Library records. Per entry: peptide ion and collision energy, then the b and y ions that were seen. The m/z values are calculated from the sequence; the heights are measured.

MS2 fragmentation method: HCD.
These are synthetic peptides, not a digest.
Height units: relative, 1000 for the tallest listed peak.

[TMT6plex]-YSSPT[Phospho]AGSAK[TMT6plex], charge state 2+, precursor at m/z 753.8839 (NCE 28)
662.403 : 1000 "y5" / 567.298 : 610 "b3" / 393.234 : 360 "b1" / 591.366 : 360 "y4" / 376.276 : 260 "y1" / 480.266 : 250 "b2" / 447.313 : 170 "y2" / 940.470 : 120 "y7"
534.345 : 90 "y3" / 845.364 : 90 "b5" / 916.401 : 60 "b6" / 1114.534 : 60 "y9" / 664.350 : 50 "b4" / 1027.502 : 50 "y8"

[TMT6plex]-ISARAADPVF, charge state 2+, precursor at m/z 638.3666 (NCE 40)
457.766 : 1000 "b7^2" / 343.254 : 50 "b1" / 400.253 : 50 "b6^2" / 501.323 : 40 "b3" / 506.293 : 40 "b8^2" / 166.086 : 30 "y1" / 364.734 : 30 "b5^2" / 430.286 : 30 "b2"
362.207 : 20 "y3" / 914.526 : 20 "b7" / 933.479 : 20 "y9" / 265.155 : 10 "y2" / 799.499 : 10 "b6"

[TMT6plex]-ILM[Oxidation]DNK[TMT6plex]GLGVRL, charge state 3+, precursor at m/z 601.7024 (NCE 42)
543.353 : 1000 "y8^2" / 343.254 : 640 "b1" / 456.338 : 260 "b2" / 614.398 : 140 "y6" / 600.867 : 120 "y9^2" / 444.293 : 90 "y4" / 486.332 : 60 "y7^2" / 288.203 : 50 "y2"
708.918 : 50 "b9^2" / 718.401 : 50 "b4" / 623.865 : 40 "b7^2" / 132.102 : 30 "y1" / 595.354 : 30 "b6^2" / 387.271 : 20 "y3" / 603.374 : 20 "b3" / 680.407 : 20 "b8^2"
730.926 : 20 "y11^2" / 1200.726 : 20 "y9" / 758.452 : 10 "b10^2" / 1085.699 : 10 "y8"

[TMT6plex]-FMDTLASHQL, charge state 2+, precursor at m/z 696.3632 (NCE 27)
630.816 : 1000 "b9^2" / 566.787 : 290 "b8^2" / 995.507 : 190 "b7" / 397.219 : 130 "y3" / 908.475 : 130 "b6" / 623.306 : 120 "b3" / 260.160 : 100 "y2" / 484.251 : 80 "y4"
1132.566 : 80 "b8" / 837.438 : 60 "b5" / 555.289 : 40 "y5" / 769.420 : 40 "y7" / 724.354 : 30 "b4" / 377.239 : 20 "b1" / 668.373 : 20 "y6" / 508.279 : 10 "b2"